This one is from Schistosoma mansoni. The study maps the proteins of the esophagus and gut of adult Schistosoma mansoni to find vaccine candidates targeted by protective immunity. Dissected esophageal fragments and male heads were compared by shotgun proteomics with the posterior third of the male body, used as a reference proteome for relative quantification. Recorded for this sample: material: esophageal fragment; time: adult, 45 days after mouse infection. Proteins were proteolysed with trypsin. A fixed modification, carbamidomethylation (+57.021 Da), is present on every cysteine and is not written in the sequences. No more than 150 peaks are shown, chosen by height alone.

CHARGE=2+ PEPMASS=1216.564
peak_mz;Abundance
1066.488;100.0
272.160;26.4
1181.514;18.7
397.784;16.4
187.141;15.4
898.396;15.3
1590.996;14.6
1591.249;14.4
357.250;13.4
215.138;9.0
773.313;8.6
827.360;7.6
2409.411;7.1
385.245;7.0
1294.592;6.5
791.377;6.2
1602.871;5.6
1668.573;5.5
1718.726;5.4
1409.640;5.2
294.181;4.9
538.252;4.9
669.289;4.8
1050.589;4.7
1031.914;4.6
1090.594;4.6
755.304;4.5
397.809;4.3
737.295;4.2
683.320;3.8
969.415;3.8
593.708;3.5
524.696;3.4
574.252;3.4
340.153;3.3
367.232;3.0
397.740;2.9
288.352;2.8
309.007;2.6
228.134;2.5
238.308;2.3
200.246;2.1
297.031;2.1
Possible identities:
#1 TLGLVDDFYNIDPAAGTMEDFK - highly likely, 90%
PTMs: none | Molecular formula: C109H162N24O37S | Calculated mass: 2431.1253 Da | Cleavages seen: 11 of 21 | Order not fixed by the main ion series: T1-L2, V5-N10, P13-A14, G16-T17, E19-D20, F21-K22
Labelled peaks:
mz,ion
187.141,a2
215.138,b2
228.134,int(NI)
272.160,b3
294.181,y2
357.250,a4
367.232,b4-H2O
385.245,b4
538.252,y4
669.289,y5
827.360,y7
898.396,y8
1066.488,y10
1181.514,y11
1294.592,y12